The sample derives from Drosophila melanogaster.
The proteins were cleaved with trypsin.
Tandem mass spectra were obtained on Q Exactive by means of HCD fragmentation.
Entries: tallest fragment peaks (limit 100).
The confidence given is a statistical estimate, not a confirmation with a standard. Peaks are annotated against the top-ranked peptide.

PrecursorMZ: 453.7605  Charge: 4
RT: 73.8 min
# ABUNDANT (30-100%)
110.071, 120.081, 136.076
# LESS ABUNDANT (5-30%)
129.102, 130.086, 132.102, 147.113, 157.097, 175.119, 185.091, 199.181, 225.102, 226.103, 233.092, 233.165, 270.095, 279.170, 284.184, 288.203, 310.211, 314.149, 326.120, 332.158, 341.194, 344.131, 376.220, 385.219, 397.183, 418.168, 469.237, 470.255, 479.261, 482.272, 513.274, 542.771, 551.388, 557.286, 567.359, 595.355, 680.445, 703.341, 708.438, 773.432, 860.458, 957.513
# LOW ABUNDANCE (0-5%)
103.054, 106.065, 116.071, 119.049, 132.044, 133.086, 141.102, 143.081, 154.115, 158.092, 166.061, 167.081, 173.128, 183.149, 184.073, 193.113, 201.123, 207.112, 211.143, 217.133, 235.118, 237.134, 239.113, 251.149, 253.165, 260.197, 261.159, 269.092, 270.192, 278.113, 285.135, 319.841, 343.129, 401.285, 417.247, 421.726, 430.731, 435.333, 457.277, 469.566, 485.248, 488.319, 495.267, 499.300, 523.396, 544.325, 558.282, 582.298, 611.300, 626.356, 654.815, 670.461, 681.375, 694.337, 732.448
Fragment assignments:
- imm H, 110.071
- imm F, 120.081
- y1-H2O, 129.102
- y1-NH3, 130.086
- y1, 147.113
- internal PS-CO, 157.097
- internal PS-H2O, 167.081
- internal PI-CO, 183.149
- internal PS, 185.091
- b3(2+), 193.113
- internal PI, 211.143
- internal LF-CO, 233.165
- internal HT, 239.113
- internal IH, 251.149
- b2-NH3, 253.165
- internal LF, 261.159
- b2, 270.192
- internal FPS-H2O, 314.149
- y8(3+), 319.841
- internal FPS, 332.158
- y3, 376.220
- b3, 385.219
- y7-H2O(2+), 421.726
- y7(2+), 430.731
- y8-H2O(2+), 470.255
- y8(2+), 479.261
- b4, 482.272
- internal SFIH, 485.248
- y4-H2O, 495.267
- y4, 513.274
- a5, 567.359
- internal PSFIH, 582.298
- b5, 595.355
- y5, 626.356
- a6, 680.445
- b6, 708.438
- y6, 773.432
- y7, 860.458
- y8, 957.513
Top hit: IRDPILFPSFIHTQK
Estimated probability: 0.99
Elemental formula: C86H134N22O21 | Bonds covered: 12 of 14 | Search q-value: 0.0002 | Protein: Catalase (Cat, P17336) | Protein positions: 153-167 | Species: Drosophila melanogaster | Peptide ends: one end was not made by the enzyme | Stretches of unproven order: I1-R2, T13-Q14